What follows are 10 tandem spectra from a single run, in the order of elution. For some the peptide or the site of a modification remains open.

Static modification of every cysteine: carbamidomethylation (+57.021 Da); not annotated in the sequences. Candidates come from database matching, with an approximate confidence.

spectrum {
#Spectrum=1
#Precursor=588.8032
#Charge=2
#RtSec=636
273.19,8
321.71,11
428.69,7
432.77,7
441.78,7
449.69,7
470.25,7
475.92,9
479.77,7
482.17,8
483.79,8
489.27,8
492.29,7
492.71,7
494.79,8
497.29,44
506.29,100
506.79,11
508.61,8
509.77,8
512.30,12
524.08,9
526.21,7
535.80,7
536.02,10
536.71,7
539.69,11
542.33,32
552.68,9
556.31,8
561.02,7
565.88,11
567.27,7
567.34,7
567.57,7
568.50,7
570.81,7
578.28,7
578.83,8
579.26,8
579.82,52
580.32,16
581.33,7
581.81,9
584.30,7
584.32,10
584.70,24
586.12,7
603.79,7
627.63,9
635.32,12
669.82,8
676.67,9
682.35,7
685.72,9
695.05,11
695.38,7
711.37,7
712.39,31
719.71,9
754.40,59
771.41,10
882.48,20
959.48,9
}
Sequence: no peptide assigned

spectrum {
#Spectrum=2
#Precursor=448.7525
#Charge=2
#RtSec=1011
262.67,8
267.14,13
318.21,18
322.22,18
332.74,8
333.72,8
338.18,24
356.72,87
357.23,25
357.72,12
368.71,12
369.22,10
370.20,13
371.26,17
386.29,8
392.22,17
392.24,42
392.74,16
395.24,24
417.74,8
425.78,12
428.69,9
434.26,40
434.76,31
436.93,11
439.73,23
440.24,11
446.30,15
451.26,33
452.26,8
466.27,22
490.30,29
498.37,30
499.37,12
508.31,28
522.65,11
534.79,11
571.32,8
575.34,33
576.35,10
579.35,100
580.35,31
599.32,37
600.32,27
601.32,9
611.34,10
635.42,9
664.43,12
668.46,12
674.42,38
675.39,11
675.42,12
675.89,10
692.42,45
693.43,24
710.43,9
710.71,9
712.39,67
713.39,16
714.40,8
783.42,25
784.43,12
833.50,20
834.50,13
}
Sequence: LAHEKIW, 0.98
Molecular formula: C43H65N11O10
Matched intensity: 48%
Order taken from the database: none
Peak annotations:
y2 +IW	318.21
y3 +K	446.30
y4 +E	575.34
y5 +H	712.39
y5^2+	356.72
y6 +A	783.42
y6^2+	392.24
b3 +LAH	322.22
b4 +E	451.26
b5 +K	579.35
b6 +I	692.42
b6-H2O	674.42
precursor-H2O^2+	439.73
b4 iso1	452.26
y4 iso1	576.35
b5 iso1	580.35
b6 iso1	693.43
y5 iso1	713.39
y6 iso1	784.43

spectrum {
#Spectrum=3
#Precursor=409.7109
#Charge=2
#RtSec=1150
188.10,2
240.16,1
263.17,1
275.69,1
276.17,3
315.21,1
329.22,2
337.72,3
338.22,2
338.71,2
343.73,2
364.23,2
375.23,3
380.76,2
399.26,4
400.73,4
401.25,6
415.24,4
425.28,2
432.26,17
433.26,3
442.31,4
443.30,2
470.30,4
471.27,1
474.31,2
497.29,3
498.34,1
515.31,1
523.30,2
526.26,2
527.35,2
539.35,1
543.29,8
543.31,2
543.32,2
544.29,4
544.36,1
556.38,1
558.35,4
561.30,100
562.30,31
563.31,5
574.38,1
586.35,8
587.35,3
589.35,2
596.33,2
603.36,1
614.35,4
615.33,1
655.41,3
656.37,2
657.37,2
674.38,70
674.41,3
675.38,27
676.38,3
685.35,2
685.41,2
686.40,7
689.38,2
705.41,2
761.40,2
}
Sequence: GSLERAW, 0.95
Molecular formula: C36H55N11O11
Matched intensity: 65%
Order taken from the database: none
Peak annotations:
y2 +AW	276.17
y3 +R	432.26
y4 +E	561.30
y5 +L	674.38
y5^2+	337.72
y6 +S	761.40
b5	543.29
b6 +A	614.35
y3-NH3	415.24
b5-NH3	526.26
a6	586.35
precursor-H2O^2+	400.73
y3 iso1	433.26
y4 iso1	562.30
b6 iso1	615.33

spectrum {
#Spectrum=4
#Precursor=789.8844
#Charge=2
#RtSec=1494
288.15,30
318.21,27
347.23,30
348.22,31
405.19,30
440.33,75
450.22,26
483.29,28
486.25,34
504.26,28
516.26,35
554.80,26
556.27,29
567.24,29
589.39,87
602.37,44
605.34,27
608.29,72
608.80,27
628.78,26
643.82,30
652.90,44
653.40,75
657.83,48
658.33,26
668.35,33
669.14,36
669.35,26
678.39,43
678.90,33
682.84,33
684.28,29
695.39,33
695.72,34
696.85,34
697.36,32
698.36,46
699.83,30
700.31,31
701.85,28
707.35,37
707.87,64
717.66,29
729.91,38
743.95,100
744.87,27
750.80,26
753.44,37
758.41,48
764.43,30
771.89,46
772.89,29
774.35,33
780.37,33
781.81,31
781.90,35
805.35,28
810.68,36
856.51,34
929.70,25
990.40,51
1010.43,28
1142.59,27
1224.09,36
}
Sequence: not identified

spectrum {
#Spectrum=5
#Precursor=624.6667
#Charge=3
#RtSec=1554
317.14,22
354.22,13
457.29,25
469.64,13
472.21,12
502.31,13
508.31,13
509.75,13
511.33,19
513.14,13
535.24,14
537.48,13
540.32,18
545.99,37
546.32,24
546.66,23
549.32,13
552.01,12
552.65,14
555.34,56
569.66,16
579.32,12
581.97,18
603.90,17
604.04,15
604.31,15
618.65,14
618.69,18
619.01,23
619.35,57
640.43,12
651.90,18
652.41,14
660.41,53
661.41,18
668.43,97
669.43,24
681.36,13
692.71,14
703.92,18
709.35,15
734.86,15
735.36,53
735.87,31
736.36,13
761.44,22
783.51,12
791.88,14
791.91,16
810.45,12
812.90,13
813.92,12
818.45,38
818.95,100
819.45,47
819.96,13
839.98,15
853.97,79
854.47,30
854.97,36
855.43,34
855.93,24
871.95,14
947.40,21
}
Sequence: KDVILVAWDPAPYSANL, 0.40; or something else, 0.60
Peak annotations:
y3 +ANL	317.14
y7	735.36
y9 +DP	947.40
b6	668.43
b13^2+	734.86
b6 iso1	669.43

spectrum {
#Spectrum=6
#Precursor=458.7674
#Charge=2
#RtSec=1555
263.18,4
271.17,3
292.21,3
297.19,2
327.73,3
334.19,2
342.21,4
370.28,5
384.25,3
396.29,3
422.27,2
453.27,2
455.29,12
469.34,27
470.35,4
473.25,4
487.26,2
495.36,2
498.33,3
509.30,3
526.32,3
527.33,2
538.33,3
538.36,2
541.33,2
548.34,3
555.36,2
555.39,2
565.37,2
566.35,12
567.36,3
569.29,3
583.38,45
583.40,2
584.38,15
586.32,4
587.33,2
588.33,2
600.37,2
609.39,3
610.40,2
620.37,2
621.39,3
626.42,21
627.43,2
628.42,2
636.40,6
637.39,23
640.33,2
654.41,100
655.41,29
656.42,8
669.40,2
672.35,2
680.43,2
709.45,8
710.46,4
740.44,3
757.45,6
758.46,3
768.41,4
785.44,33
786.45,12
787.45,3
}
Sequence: KALGVNAML, 0.90
Molecular formula: C40H73N11O11S
Matched intensity: 68%
Order taken from the database: K1-G4
Peak annotations:
y2 +ML	263.18
y3 +A	334.19
b4	370.28
b5 +V	469.34
b6 +N	583.38
b7 +A	654.41
b8 +M	785.44
b6-H2O	565.37
b6-NH3	566.35
b7-H2O	636.40
b7-NH3	637.39
b8-NH3	768.41
a6	555.39
a7	626.42
b5 iso1	470.35
b6-NH3 iso1	567.36
b7 iso1	655.41
b8 iso1	786.45

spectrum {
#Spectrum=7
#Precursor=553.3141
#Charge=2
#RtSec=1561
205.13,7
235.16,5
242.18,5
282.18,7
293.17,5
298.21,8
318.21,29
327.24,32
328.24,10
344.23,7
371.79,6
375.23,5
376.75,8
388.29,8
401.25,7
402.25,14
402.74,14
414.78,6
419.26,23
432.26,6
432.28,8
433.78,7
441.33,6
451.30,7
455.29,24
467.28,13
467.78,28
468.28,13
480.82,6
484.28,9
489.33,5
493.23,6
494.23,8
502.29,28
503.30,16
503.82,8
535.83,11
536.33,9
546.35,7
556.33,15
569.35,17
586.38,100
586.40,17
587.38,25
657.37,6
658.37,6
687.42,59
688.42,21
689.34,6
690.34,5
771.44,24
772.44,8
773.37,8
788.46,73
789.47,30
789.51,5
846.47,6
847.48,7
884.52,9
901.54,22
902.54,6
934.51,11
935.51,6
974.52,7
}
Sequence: GFLTTPTKQL, 0.99
Molecular formula: C51H84N12O15
Matched intensity: 56%
Order taken from the database: G1-F2
Peak annotations:
y3 +KQL	388.29
y4 +T	489.33
y5 +P	586.38
y6 +T	687.42
y6^2+	344.23
y7 +T	788.46
y8 +L	901.54
y8^2+	451.30
b2 +GF	205.13
b3 +L	318.21
b4 +T	419.26
b8	846.47
b9 +Q	974.52
y2-H2O	242.18
y5-NH3	569.35
y7-NH3	771.44
y8-NH3	884.52
b4-H2O	401.25
b4-NH3	402.25
b5-H2O	502.29
y6 iso1	688.42
y7-NH3 iso1	772.44
y7 iso1	789.47
y8 iso1	902.54

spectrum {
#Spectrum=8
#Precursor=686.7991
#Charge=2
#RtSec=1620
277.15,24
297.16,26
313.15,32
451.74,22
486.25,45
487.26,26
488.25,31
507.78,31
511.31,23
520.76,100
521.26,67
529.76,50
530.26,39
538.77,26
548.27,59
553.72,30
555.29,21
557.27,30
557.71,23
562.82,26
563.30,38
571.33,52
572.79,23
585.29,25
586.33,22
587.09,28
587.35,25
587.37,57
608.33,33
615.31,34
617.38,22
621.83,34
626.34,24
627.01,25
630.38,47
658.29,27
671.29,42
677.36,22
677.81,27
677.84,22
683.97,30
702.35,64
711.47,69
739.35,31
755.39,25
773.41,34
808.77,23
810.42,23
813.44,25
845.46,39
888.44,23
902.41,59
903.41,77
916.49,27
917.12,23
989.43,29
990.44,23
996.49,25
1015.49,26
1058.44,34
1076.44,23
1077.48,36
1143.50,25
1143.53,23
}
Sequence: DESKEIAESSMF, 0.90
Molecular formula: C57H89N13O24S
Matched intensity: 23%
Order taken from the database: D1-S3, K4-I6, M11-F12
Peak annotations:
y2 +MF	297.16
y6	671.29
y9^2+ +KEI	521.26
b6	702.35
b7 +A	773.41
b8 +E	902.41
b9 +S	989.43
b10 +S	1076.44
b5-H2O	571.33
b7-H2O	755.39
b10-H2O	1058.44
precursor-H2O^2+	677.81
b9 iso1	990.44

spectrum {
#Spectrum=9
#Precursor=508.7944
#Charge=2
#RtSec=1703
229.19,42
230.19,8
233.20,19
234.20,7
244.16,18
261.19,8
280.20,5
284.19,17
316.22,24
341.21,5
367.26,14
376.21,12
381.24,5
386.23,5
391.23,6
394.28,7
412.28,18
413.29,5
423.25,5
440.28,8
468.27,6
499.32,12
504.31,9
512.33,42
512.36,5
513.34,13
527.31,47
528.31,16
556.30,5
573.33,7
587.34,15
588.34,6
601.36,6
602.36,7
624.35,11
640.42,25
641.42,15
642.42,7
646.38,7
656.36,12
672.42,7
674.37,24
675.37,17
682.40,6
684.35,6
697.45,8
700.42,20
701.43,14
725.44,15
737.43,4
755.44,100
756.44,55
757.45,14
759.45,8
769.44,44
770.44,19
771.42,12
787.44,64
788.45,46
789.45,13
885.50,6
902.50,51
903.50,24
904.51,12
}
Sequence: unknown

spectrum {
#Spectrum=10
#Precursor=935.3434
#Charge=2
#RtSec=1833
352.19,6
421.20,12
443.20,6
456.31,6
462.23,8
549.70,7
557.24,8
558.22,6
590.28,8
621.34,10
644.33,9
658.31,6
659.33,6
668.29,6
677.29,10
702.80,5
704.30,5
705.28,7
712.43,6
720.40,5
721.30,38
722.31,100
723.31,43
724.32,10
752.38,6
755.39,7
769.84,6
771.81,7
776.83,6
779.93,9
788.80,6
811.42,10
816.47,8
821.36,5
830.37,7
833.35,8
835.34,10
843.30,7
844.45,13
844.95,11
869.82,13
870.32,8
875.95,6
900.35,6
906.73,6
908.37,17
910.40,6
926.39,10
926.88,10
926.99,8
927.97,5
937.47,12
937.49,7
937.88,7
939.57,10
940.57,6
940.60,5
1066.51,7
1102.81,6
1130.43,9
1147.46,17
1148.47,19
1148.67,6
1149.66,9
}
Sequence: none found

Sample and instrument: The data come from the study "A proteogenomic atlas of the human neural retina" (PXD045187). The analysed material came from Homo sapiens. Experimental condition: material: neural retina; clinical group: healthy (no visual impairment). The enzyme used for digestion was chymotrypsin. The measurements were made on timsTOF Pro 2. The fragment scans are low resolution (about ±0.5 m/z).